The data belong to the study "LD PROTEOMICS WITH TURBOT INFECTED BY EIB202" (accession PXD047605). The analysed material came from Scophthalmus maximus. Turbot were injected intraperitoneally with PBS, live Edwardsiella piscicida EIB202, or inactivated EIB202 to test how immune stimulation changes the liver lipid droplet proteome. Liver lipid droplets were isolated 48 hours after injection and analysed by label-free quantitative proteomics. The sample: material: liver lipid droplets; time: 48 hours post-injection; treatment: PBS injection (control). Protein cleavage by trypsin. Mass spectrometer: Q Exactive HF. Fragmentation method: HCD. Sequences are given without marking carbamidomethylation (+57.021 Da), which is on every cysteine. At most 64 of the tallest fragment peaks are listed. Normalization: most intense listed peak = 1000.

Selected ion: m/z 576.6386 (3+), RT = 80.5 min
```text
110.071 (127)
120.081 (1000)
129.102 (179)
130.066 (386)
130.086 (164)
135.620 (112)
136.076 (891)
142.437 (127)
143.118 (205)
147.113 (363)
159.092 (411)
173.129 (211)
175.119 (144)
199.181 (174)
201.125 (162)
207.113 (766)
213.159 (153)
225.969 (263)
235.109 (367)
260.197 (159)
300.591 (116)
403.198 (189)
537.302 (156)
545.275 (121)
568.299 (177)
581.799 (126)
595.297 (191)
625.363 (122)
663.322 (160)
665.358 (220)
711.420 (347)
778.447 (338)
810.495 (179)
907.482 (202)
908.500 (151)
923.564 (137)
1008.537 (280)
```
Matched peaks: y1 +K 147.113, y2 +I 260.197, y4 +NY 537.302, y5 +Q 665.358, y6 +L 778.447, y7 +E 907.482, y8 +T 1008.537, b2 +AY 235.109, y1-18 129.102, y1-17 130.086, b4-18 403.198, a2 207.113, internal-SI-28 173.129, internal-SI 201.125, imm(Y) 136.076, imm(W) 159.092
Call: AYVSIWTELQNYIK (99%)
Molecular formula: C82H122N18O23
Precursor mass error: +0.5 ppm
Share of listed intensity explained: 53%
Backbone bonds with an ion: 8 of 13
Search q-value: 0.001
Measured neutral mass: 1726.894 Da
Residues the ladder does not order: A1-Y2, V3-W6, N11-Y12